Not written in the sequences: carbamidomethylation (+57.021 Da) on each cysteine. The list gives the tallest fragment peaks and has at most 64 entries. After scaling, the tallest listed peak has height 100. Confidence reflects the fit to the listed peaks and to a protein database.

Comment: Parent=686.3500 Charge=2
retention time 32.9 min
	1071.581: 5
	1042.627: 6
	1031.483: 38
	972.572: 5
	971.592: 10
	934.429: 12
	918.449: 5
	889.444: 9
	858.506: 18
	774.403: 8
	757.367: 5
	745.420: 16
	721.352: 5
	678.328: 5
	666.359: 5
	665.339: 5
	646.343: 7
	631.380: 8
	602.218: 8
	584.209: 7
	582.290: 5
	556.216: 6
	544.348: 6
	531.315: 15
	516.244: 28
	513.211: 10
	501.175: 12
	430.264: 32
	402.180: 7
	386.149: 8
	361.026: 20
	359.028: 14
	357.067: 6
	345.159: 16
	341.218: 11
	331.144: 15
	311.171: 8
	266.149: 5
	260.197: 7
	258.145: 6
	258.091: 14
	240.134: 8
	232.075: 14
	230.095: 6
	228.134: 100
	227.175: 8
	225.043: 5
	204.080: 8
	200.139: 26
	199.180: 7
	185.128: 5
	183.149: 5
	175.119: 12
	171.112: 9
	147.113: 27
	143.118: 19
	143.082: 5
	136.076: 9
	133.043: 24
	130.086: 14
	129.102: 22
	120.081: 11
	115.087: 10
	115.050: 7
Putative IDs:
1) (+43.01)-AILPCQDTPSVK 0.99
Elemental formula: C58H98N16O20S; Mass error: -0.7 ppm; Backbone bonds with an ion: 9 of 11; Protein's organism: Homo sapiens; Neutral mass: 1370.685 Da; Order not fixed by the main ion series: P9-V11
Explained peaks: 115.050 is b(1), 129.102 is y(1)-H2O, 130.086 is y(1)-NH3, 133.043 is immonium C(cam), 147.113 is y(1), 199.180 is internal IL-CO, 200.139 is a(2), 227.175 is internal IL, 228.134 is b(2), 230.095 is internal PC-CO, 258.091 is internal PC, 341.218 is b(3), 386.149 is internal PCQ, 430.264 is y(4), 501.175 is internal PCQD, 516.244 is y(9)++, 531.315 is y(5), 646.343 is y(6), 757.367 is y(7)-NH3, 774.403 is y(7), 934.429 is y(8), 1031.483 is y(9)

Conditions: Sample organism: Homo sapiens. Recorded for this sample: material: lung tissue; clinical group: lung squamous cell carcinoma tumor; method: label-free LC-MS/MS, Q Exactive, basic reversed-phase fractionation; fraction: bRPLC fraction 10. Proteins were subjected to digestion with trypsin. Spectra were acquired by HCD fragmentation.